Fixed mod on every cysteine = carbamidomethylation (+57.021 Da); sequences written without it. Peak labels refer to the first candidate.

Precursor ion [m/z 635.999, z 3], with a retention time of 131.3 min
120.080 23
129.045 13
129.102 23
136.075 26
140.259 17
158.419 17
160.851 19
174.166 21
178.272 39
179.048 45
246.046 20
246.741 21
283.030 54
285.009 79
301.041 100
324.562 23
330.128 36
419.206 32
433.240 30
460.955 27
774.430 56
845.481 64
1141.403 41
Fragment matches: 433.240: y4, 774.430: y7, 845.481: y8, 330.128: b3, 129.102: y1-18, 120.080: imm F
Proposed sequence: DDVFIVGDSLADLLSAQK [0.60]
Measured neutral mass: 1904.975 Da

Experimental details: Sample organism: Staphylococcus aureus. The protein sample was treated with trypsin for digestion. Acquisition instrument: Orbitrap Fusion Lumos.